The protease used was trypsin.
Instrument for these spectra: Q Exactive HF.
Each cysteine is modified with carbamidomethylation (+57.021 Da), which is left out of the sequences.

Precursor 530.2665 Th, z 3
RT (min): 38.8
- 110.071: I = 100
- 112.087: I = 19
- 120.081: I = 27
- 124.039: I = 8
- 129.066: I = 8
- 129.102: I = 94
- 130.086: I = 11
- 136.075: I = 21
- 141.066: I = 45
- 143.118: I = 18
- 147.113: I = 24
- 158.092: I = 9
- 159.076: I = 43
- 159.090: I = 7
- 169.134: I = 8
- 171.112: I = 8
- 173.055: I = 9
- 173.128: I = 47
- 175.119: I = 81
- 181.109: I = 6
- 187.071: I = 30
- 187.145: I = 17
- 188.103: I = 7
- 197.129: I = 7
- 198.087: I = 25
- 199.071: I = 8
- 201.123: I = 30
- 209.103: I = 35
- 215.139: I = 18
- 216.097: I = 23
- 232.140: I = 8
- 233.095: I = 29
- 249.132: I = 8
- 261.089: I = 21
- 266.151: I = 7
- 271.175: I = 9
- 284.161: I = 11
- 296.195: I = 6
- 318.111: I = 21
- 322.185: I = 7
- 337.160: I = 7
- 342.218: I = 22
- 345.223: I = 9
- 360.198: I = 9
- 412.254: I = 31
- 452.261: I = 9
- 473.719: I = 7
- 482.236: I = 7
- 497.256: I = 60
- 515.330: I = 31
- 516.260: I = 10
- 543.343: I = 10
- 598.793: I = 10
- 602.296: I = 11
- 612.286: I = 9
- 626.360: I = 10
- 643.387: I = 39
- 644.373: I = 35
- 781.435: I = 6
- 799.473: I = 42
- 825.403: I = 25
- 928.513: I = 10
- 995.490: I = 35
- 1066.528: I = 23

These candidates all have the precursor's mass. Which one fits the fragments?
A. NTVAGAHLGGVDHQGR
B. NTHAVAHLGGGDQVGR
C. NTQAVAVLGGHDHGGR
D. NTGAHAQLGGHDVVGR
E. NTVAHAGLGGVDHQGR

It's E: NTVAHAGLGGVDHQGR. The matched b and y ions number 9 for A, 5 for B, 3 for C, 3 for D and 11 for E.

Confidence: 90%
Peak assignments: 110.07 imm(H) | 175.12 y1 | 497.26 y4 | 995.49 y10 | 825.40 y8 | 198.09 b2-H2O | 1066.53 y11 | 216.10 b2 | 112.09 imm(R-NH3) | 602.30 y12²⁺ | 158.09 y1-NH3 | 612.29 y5 | 360.20 y3 | 249.13 y4²⁺ | 232.14 y2 | 199.07 b2-NH3 | 188.10 a2 | 337.16 int AHAG